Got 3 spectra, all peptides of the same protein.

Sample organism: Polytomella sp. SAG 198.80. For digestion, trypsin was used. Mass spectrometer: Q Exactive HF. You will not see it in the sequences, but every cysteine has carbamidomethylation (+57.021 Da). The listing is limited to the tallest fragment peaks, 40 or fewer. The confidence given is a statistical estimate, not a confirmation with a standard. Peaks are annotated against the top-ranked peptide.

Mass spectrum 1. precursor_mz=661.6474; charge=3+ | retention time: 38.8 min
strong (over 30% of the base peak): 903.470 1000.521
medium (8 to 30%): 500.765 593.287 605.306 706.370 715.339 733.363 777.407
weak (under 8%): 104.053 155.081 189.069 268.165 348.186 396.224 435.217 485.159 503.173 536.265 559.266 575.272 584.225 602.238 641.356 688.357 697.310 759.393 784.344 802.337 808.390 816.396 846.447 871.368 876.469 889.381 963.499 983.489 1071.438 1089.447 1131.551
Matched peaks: 348.186 y3 | 435.217 y4 | 536.265 y5 | 593.287 y6 | 706.370 y7 | 777.407 y8 | 876.469 y9 | 963.499 y10 | 503.173 b5 | 602.238 b6 | 889.381 b9 | 575.272 y6-H2O | 688.357 y7-H2O | 759.393 y8-H2O | 485.159 b5-H2O | 584.225 b6-H2O | 697.310 b7-H2O | 784.344 b8-H2O | 871.368 b9-H2O | 1089.447 b11-H2O | 104.053 imm(M)
ID: SEGNDVLSSMSVALGTSNSK - secure

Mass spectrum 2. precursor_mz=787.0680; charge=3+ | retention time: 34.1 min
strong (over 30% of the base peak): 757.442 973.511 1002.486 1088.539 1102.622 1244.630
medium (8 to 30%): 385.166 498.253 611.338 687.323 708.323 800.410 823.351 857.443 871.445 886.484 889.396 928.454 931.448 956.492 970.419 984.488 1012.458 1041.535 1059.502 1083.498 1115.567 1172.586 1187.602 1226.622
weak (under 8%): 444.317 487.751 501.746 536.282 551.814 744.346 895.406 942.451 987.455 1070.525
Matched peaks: 444.317 y4 | 757.442 y7 | 886.484 y8 | 973.511 y9 | 1088.539 y10 | 1187.602 y11 | 1244.630 y12 | 687.323 b6 | 800.410 b7 | 931.448 b8 | 1002.486 b9 | 501.746 b9²⁺ | 1115.567 b10 | 1172.586 b11 | 956.492 y9-NH3 | 1070.525 y10-H2O | 1226.622 y12-H2O | 928.454 y18-NH3²⁺ | 385.166 internal PSEA | 498.253 internal PSEAL | 611.338 internal PSEALL
ID: KDDKEAIMAIGVDSEPSEALLK - secure

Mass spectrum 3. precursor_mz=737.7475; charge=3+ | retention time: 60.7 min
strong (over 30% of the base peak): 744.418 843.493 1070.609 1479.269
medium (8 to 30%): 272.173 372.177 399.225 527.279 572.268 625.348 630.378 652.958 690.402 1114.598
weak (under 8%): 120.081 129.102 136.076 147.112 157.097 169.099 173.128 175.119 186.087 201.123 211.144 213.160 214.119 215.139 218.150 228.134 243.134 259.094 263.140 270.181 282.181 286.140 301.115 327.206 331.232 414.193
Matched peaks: 147.112 y1 | 218.150 y2 | 331.232 y3 | 630.378 y6 | 744.418 y7 | 843.493 y8 | 1070.609 y10 | 157.097 b2 | 270.181 b3 | 399.225 b4 | 201.123 y2-NH3 | 129.102 a2 | 186.087 internal NA | 213.160 internal VL | 214.119 internal VN | 215.139 internal IT | 228.134 internal QV | 243.134 internal LE | 259.094 internal EE | 301.115 internal NAD | 372.177 internal LEE
ID: GVLEEITTAQVNLVNADLLAK - secure

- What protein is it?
  phosphoglycerate dehydrogenase (A6XGS4, Polytomella parva).

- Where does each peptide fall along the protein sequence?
  GVLEEITTAQVNLVNADLLAK (26-46), SEGNDVLSSMSVALGTSNSK (59-78), KDDKEAIMAIGVDSEPSEALLK (152-173).

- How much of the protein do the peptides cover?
  The peptides include 63 of the 191 residues of the protein (33%).